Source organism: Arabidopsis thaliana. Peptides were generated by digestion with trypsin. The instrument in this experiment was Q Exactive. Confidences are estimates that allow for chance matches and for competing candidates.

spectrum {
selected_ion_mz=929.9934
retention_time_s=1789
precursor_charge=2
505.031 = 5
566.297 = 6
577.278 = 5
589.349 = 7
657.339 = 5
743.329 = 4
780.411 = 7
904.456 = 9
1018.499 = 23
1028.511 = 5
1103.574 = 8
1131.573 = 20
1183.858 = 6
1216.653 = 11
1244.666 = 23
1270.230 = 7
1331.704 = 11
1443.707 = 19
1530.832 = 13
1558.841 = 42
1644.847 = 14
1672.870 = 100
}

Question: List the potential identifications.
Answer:
  RTFLAGEENLLSNLNPA (probable, 90%)

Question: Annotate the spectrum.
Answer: 566.30: b(10)^2, 589.35: b(5), 904.46: b(8), 1018.50: b(9), 1131.57: b(10), 1244.67: b(11), 1331.70: b(12), 1530.83: a(14), 1558.84: b(14), 1672.87: b(15)

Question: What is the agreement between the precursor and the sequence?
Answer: The m/z should be 929.9865 in theory, so the error is +7.4 ppm.

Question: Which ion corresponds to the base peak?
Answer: That peak, m/z 1672.870, is b(15): the first 15 residues (RTFLAGEENLLSNLN), charge 1+.

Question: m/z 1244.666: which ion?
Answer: You are looking at b(11) at m/z 1244.666, which corresponds to the first 11 residues (RTFLAGEENLL), charge 1+.

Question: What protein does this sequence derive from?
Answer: Vicilin-like seed storage protein At3g22640 (PAP85, Q9LUJ7), residues 418 to 434 (shared; other genes: 2).